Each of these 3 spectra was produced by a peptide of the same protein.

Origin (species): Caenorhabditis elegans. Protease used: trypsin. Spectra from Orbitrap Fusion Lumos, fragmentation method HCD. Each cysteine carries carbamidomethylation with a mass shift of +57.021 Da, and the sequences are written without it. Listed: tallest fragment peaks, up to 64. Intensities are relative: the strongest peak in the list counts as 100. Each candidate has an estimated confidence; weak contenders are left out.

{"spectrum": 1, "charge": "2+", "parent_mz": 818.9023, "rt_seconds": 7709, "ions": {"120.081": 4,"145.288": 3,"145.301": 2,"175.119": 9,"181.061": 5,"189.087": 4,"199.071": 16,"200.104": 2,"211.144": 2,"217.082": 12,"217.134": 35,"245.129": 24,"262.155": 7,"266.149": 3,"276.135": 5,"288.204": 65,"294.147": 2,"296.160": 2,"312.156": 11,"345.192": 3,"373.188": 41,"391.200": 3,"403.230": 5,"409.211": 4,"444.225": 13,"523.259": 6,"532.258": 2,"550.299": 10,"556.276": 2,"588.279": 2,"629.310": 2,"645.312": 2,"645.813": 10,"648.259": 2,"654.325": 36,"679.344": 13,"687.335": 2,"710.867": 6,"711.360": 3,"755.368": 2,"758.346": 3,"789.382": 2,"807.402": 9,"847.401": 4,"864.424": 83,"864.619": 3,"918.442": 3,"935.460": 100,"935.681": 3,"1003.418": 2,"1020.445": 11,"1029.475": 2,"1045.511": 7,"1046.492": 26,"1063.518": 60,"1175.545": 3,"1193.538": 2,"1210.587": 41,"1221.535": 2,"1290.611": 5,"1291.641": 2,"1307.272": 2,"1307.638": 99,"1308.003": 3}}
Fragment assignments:
175.119	y_1 +R
288.204	y_2 +L
403.230	y_3 +D
550.299	y_4 +F
679.344	y_5 +E
807.402	y_6 +Q
864.424	y_7 +G
935.460	y_8 +A
1063.518	y_9 +Q
532.258	y_9(2+)
1210.587	y_10 +F
1307.638	y_11 +P
654.325	y_11(2+)
710.867	y_12(2+) +L
217.082	b_2 +ES
847.401	y_7-NH3
918.442	y_8-NH3
1045.511	y_9-H2O
1046.492	y_9-NH3
523.259	y_9-H2O(2+)
1290.611	y_11-NH3
645.813	y_11-NH3(2+)
199.071	b_2-H2O
312.156	b_3-H2O
409.211	b_4-H2O
556.276	b_5-H2O
755.368	b_7-H2O
189.087	a_2
200.104	internal QA
211.144	internal LP
217.134	internal PF-CO
245.129	internal PF
276.135	internal FQ
373.188	internal PFQ
444.225	internal PFQA
120.081	Imm-F
Ranking:
1. ESLPFQAGQEFDLR: 99%

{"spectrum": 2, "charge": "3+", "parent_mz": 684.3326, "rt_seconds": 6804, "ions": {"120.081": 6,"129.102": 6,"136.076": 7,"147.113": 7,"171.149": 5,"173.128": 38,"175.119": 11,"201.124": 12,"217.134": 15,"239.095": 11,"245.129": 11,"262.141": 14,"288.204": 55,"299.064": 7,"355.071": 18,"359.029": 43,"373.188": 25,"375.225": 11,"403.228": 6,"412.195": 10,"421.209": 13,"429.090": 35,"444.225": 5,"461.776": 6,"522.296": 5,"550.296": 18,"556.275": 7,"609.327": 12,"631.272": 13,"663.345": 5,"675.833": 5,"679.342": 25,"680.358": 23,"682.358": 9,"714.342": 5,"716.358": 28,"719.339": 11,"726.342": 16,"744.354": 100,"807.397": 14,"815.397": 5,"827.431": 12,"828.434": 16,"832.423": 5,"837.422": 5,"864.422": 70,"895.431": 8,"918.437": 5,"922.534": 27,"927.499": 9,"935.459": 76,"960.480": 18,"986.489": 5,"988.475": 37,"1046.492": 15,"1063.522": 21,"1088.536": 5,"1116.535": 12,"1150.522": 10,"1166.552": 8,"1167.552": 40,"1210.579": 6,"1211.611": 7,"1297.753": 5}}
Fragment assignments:
175.119	y_1 +R
288.204	y_2 +L
403.228	y_3 +D
550.296	y_4 +F
679.342	y_5 +E
807.397	y_6 +Q
864.422	y_7 +G
935.459	y_8 +A
1063.522	y_9 +Q
1210.579	y_10 +F
631.272	b_5
744.354	b_6 +L
421.209	b_7(2+) +P
988.475	b_8 +F
1116.535	b_9 +Q
918.437	y_8-NH3
1046.492	y_9-NH3
726.342	b_6-H2O
412.195	b_7-H2O(2+)
716.358	a_6
960.480	a_8
1088.536	a_9
173.128	internal SL-CO
201.124	internal SL
217.134	internal PF-CO
245.129	internal PF
373.188	internal PFQ
444.225	internal PFQA
120.081	Imm-F
Ranking:
1. EERESLPFQAGQEFDLR: 99%

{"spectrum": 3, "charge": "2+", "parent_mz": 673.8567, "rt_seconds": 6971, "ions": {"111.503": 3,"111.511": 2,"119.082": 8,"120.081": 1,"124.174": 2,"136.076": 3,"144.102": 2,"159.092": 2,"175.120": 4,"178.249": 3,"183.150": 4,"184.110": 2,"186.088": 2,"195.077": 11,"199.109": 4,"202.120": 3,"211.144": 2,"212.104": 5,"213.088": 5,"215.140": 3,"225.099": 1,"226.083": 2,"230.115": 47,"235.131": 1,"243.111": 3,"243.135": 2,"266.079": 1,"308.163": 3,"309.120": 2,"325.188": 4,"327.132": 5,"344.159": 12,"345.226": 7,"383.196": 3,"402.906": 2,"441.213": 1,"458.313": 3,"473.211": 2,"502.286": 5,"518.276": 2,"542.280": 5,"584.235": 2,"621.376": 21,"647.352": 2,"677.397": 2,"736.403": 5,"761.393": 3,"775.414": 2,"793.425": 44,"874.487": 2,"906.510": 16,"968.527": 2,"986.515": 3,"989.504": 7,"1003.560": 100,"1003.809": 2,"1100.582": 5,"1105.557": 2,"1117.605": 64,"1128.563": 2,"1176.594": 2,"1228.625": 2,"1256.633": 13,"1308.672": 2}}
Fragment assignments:
175.120	y_1 +R
345.226	y_3 +GL
458.313	y_4 +I
621.376	y_5 +Y
736.403	y_6 +D
793.425	y_7 +G
906.510	y_8 +I
1003.560	y_9 +P
502.286	y_9(2+)
1117.605	y_10 +N
230.115	b_2 +TQ
344.159	b_3 +N
441.213	b_4 +P
775.414	y_7-H2O
1100.582	y_10-NH3
212.104	b_2-H2O
213.088	b_2-NH3
327.132	b_3-NH3
202.120	a_2
183.150	internal PI-CO
211.144	internal PI
243.111	internal QN
325.188	internal NPI
383.196	internal PIGD
136.076	Imm-Y
Ranking:
1. TQNPIGDYIGLR: 99%

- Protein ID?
  Galectin (lec-4, Q9GNP5).

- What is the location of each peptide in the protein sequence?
  EERESLPFQAGQEFDLR (84-100), ESLPFQAGQEFDLR (87-100), TQNPIGDYIGLR (258-269).

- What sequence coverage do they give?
  Residues covered: 29; residues in the protein: 283; coverage: 10%.